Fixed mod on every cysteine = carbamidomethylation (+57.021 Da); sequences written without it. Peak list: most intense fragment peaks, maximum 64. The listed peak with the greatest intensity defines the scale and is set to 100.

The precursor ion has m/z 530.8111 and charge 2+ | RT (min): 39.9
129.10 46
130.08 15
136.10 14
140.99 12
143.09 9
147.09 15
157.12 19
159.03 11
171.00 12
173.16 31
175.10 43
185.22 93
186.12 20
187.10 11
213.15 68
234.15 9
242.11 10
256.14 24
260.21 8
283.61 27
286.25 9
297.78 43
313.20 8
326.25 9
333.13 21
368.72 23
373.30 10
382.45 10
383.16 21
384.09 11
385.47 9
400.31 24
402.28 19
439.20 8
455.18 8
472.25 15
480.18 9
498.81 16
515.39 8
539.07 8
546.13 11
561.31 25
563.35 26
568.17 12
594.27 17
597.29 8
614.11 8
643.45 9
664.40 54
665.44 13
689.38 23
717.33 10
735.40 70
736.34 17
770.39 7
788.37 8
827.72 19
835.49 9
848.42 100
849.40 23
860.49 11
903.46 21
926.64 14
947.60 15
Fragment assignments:
m/z 175.10: y1
m/z 400.31: y3
m/z 563.35: y4
m/z 664.40: y5
m/z 735.40: y6
m/z 848.42: y7
m/z 947.60: y8
m/z 213.15: b2
m/z 326.25: b3
m/z 157.12: y1-H2O
m/z 643.45: b6-H2O
m/z 185.22: a2
m/z 136.10: Y immonium
m/z 665.44: y5 13C
m/z 736.34: y6 13C
m/z 849.40: y7 13C
Possible peptides: {"IVIATYPQR": "99%"}
Molecular formula: C49H81N13O13; Mass error: -0.0 ppm; Backbone bonds with an ion: 7 of 8; Protein: Pyridoxamine 5'-phosphate oxidase-related FMN-binding protein (MSMEI_6313, I7GGH2); Location: 52-60; Organism: Mycolicibacterium smegmatis; Stretches of unproven order: P7-Q8

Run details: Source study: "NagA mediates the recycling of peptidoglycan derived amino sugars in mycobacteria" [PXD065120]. The sample comes from Mycolicibacterium smegmatis. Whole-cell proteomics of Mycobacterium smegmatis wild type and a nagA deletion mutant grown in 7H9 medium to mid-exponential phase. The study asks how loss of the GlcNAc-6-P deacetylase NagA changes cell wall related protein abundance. Conditions of this sample: material: whole cells; medium: Middlebrook 7H9; time: mid-exponential phase (OD600 0.8); genotype: nagA deletion mutant. Cleaved with trypsin. The mass spectrometer used for acquisition was Orbitrap Fusion. Expect fragment mass errors of up to 0.5 m/z.